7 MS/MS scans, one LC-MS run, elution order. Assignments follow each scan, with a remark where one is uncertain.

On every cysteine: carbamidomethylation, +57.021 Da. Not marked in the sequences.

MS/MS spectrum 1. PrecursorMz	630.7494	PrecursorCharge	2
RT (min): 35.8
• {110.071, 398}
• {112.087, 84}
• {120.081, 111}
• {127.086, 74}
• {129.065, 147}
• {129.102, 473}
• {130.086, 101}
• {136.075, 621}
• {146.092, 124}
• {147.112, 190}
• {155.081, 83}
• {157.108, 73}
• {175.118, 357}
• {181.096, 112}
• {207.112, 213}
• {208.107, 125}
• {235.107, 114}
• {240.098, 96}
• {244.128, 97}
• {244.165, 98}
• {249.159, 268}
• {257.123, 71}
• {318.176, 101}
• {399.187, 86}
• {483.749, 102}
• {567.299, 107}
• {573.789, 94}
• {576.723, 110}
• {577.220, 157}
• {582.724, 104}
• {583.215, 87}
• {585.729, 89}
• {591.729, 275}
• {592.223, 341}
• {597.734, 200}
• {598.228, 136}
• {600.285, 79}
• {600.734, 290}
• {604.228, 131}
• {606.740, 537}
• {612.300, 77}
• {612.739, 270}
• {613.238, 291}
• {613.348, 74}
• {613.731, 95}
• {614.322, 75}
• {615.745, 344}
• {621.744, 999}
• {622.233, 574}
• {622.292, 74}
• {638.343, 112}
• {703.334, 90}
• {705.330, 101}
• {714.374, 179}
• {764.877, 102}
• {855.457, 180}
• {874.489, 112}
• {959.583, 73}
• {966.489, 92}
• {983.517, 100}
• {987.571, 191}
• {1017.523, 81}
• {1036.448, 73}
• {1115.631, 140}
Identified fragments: none made
ID: unknown
Observed mass: 1259.484 Da

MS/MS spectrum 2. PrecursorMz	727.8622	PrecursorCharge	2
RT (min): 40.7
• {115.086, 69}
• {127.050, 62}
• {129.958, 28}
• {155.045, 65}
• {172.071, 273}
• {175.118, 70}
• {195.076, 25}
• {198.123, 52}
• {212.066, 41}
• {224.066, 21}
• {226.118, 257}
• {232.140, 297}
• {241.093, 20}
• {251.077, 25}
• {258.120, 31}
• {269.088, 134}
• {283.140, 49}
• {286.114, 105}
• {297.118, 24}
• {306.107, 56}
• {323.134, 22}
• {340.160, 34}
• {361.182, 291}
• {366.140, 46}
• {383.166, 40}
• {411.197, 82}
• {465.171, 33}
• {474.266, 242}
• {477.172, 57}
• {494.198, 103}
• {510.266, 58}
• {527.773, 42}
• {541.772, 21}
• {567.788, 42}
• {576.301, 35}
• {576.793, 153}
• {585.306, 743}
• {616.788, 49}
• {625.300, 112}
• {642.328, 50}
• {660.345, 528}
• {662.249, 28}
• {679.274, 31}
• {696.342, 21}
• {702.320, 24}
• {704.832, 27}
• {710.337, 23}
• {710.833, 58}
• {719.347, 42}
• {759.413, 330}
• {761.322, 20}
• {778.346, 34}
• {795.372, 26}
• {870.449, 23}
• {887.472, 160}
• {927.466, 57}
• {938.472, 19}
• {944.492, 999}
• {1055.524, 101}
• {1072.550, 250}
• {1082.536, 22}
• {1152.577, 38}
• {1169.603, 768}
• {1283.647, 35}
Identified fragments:
175.12 → y1 +R
232.14 → y2 +G
361.18 → y3 +E
474.27 → y4 +I
660.35 → y5 +W
759.41 → y6 +V
887.47 → y7 +Q
944.49 → y8 +G
1072.55 → y9 +Q
1169.60 → y10 +P
585.31 → y10++
1283.65 → y11 +N
642.33 → y11++
172.07 → b2 +GN
286.11 → b3 +N
383.17 → b4 +P
795.37 → b8
870.45 → y7-NH3
927.47 → y8-NH3
1055.52 → y9-NH3
527.77 → y9-H2O++
1152.58 → y10-NH3
576.30 → y10-H2O++
576.79 → y10-NH3++
155.05 → b2-NH3
269.09 → b3-NH3
366.14 → b4-NH3
494.20 → b5-NH3
679.27 → b7-NH3
778.35 → b8-NH3
258.12 → a3
719.35 → precursor-NH3++
198.12 → int PQ-CO
226.12 → int PQ
283.14 → int PQG
340.16 → int NPQ
411.20 → int PQGQ
510.27 → int PQGQV
696.34 → int PQGQVW
ID: GNNPQGQVWIEGR
Confidence: 0.99
Not ruled out: none close
Calculated monoisotopic mass: 1453.7062 Da; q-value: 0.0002; Observed mass: 1453.710 Da

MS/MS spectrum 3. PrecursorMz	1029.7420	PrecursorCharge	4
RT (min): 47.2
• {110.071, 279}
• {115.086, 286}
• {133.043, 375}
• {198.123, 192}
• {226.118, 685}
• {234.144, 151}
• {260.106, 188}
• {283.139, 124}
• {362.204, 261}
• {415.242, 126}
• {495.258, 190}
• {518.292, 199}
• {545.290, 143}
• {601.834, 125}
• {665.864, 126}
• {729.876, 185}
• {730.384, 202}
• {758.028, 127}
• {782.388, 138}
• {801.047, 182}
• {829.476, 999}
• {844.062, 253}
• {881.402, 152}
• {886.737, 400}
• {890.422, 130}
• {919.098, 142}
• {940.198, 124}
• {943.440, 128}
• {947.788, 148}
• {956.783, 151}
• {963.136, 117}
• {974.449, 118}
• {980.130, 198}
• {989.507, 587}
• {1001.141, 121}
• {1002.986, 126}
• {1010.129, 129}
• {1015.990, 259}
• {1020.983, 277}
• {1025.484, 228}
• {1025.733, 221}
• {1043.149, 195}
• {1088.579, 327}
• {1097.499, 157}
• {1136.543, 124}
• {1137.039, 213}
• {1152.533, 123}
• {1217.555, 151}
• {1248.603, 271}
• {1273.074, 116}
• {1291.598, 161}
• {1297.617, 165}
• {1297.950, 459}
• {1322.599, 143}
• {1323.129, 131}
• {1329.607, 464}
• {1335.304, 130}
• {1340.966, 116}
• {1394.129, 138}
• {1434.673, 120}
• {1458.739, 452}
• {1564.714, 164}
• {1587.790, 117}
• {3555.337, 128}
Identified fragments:
234.14 → y2 +SK
362.20 → y4 +GA
518.29 → y5 +K[+27.9949]
829.48 → y8 +PTL
415.24 → y8++
989.51 → y9 +C
495.26 → y9++
1088.58 → y10 +V
1248.60 → y11 +C
1458.74 → y13 +PL
729.88 → y13++
1587.79 → y14 +E
782.39 → b7
545.29 → b10++ +PPL
601.83 → b11++ +L
665.86 → b12++ +Q
1136.54 → b19++
758.03 → b19+++
1329.61 → b22++ +QEE
886.74 → b22+++
919.10 → b23+++ +P
1434.67 → b24++ +L
956.78 → b24+++
1010.13 → b25+++ +C
1043.15 → b26+++ +V
881.40 → b15-NH3++
1025.48 → precursor-NH3++++
198.12 → int PQ-CO
226.12 → int PQ
260.11 → int CV
283.14 → int QGP
110.07 → Imm-H
133.04 → Imm-C(cam)
730.38 → y13++ iso1
1025.73 → precursor-NH3++++ iso1
1137.04 → b19++ iso1
ID: SQGPQQRPPLLQQCCNELHQEEPLCVCPTLK[+27.9949]GASK
Confidence: 0.40
Not ruled out: none close
Observed mass: 4114.939 Da

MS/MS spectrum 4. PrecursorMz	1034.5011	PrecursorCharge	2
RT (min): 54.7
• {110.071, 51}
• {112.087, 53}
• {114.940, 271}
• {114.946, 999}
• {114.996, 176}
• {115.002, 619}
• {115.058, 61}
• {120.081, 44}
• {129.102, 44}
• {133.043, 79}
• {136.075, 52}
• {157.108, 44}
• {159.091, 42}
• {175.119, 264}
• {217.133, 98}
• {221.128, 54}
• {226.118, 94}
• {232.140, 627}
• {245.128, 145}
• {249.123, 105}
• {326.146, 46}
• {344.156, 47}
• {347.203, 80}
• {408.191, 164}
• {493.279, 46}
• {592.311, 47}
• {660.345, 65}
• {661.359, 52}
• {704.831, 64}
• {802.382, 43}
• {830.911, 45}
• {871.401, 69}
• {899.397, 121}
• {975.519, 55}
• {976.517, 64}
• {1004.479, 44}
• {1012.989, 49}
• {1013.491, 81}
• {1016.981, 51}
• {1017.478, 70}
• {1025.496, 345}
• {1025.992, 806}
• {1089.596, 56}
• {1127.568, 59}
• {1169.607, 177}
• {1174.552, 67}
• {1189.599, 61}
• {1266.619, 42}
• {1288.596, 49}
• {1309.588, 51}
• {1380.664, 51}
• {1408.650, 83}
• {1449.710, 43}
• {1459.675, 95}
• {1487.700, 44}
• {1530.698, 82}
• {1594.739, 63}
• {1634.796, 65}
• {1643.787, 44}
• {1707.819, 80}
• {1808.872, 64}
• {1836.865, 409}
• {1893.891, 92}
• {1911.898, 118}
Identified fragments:
175.12 → y1 +R
347.20 → y3 +AT
661.36 → y6 +NTV
976.52 → y9 +SN[+0.9840]I
1089.60 → y10 +L
1449.71 → y13 +DNM
249.12 → b2 +TF
1893.89 → b18
157.11 → y1-H2O
221.13 → a2
1025.50 → precursor-H2O++
1025.99 → precursor-NH3++
112.09 → Imm-R-NH3
120.08 → Imm-F
ID: TFLAGQ[+0.9840]DNMLSN[+0.9840]INTVATR
Confidence: 0.25
Not ruled out: TFLAGQDNMLSN[+0.9840]INTVATR via the M+1 peak [0.10]; MFEQMQSELRKEGIEGR [0.10]; TFLAGQ[+0.9840]DN[+0.9840]MLSNINTVATR [0.05]
Observed mass: 2066.988 Da

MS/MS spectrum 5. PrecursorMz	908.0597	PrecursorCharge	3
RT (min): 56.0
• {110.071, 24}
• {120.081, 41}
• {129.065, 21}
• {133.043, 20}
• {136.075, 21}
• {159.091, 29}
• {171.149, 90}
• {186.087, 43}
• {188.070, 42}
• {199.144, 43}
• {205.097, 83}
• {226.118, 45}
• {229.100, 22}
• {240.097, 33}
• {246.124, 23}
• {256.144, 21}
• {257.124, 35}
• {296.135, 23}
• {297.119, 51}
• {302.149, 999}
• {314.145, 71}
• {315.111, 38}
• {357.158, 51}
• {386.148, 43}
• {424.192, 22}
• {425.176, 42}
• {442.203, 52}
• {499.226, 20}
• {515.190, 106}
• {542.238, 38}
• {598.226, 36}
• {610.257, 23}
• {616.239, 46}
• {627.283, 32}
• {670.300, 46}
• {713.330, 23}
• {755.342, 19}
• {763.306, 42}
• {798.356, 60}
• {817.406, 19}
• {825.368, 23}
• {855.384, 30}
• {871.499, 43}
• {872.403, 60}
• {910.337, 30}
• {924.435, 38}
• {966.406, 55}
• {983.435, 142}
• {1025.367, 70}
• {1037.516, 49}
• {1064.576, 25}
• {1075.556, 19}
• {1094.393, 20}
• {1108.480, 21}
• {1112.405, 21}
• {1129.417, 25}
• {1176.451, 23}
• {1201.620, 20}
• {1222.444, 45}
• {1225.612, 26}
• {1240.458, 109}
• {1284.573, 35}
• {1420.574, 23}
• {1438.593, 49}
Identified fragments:
205.10 → y1 +W
302.15 → y2 +P
1284.57 → y11
199.14 → b2 +VV
713.33 → b7
1108.48 → b10 +TFM[+15.9949]
1438.59 → b13 +DSQ
1420.57 → b13-H2O
171.15 → a2
186.09 → int QG
226.12 → int QP
229.10 → int PM
257.12 → int QQ
314.15 → int QGQ
315.11 → int PGC
357.16 → int QPM
386.15 → int PGCA
442.20 → int QGQQ
515.19 → int PGCAE
542.24 → int PMQGQ
616.24 → int PGCAET
670.30 → int PMQGQQ
120.08 → Imm-F
133.04 → Imm-C(cam)
159.09 → Imm-W
ID: VVPGCAETFM[+15.9949]DSQPMQGQQQGQPW
Confidence: 0.85
Not ruled out: VVP[+15.9949]GCAETFMDSQPMQGQQQGQPW [0.05]
Calculated monoisotopic mass: 2721.1622 Da; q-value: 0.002; Observed mass: 2721.157 Da

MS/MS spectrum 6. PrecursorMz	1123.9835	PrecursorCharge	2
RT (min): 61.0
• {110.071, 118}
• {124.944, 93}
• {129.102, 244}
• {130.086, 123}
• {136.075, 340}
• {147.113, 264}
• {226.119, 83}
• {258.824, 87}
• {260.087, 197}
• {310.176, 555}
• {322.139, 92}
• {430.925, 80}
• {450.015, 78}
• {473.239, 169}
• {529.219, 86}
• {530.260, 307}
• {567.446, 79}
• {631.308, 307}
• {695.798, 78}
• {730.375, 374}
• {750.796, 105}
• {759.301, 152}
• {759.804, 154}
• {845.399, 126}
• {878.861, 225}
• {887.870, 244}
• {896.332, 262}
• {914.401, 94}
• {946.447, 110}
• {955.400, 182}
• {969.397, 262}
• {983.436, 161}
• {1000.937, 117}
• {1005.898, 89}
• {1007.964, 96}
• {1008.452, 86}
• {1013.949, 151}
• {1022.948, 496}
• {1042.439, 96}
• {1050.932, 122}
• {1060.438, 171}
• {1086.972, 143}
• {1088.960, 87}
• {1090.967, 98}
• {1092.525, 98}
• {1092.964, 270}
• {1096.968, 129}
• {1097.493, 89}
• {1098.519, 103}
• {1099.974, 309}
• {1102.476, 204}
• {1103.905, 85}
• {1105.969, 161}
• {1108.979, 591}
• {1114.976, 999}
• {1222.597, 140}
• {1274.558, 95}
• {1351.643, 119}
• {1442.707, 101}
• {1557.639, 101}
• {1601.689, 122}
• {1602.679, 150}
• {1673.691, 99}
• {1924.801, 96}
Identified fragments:
147.11 → y1 +K
310.18 → y2 +Y
473.24 → y3 +Y
530.26 → y4 +G
631.31 → y5 +T
730.38 → y6 +V
845.40 → y7 +D
946.45 → y8 +T
1222.60 → y10 +YI
1351.64 → y11 +E
1022.95 → y18++
260.09 → b3 +SDG
896.33 → b9
129.10 → y1-H2O
130.09 → y1-NH3
1013.95 → y18-H2O++
1114.98 → precursor-H2O++
322.14 → int TGY
136.08 → Imm-Y
ID: SDGVSLSPDEYITDVTGYYK with a calcium ion in place of two protons (+37.947 Da); the site is not settled
Confidence: 0.90
Not ruled out: none close
Observed mass: 2245.952 Da

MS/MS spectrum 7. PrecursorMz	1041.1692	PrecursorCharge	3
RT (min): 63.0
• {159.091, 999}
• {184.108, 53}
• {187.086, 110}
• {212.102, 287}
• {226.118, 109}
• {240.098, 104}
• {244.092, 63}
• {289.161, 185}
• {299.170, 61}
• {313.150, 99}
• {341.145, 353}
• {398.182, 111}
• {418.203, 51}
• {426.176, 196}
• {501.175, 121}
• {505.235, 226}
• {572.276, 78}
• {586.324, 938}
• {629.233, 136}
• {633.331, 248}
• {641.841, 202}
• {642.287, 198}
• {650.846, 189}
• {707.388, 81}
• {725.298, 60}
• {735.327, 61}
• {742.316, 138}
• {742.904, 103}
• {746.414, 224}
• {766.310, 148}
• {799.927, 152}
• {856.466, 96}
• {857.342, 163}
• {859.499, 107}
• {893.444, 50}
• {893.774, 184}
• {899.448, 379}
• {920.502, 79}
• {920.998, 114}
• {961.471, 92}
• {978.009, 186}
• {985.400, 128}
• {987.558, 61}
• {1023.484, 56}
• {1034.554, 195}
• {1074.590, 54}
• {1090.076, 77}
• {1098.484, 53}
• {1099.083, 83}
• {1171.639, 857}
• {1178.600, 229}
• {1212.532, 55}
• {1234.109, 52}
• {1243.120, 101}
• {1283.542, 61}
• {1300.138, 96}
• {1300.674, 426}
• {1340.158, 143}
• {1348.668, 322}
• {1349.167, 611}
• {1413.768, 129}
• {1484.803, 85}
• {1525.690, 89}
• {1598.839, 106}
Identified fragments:
289.16 → y3 +GGR
341.15 → y7++
1212.53 → y13
893.44 → b10-H2O
ID: AIEVTGPDGAPVQGTSRGSAGGRGGFGGDGYGGR via the M+1 peak
Confidence: 0.50
Not ruled out: none close
Observed mass: 3120.486 Da (M+1 peak)

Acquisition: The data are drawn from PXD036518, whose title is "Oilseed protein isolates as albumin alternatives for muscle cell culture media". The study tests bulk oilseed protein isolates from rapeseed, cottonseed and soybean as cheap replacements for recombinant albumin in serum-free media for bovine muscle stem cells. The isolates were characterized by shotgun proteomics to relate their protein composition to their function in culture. Alkaline extraction (pH 12.5), acid precipitation (pH 4.5), resolubilization at pH 7.2, 3 kDa ultrafiltration; DTT/IAA, S-trap trypsin digestion; nanoLC C18 100-min gradient, Orbitrap Exploris 480 DDA. The sample: organism: Brassica napus; material: rapeseed protein isolate; extract: alkaline extraction, acid precipitation, soluble at pH 7.2, ultrafiltration 3 kDa. The digesting enzyme was trypsin. Instrument and fragmentation method: Orbitrap Exploris 480, HCD.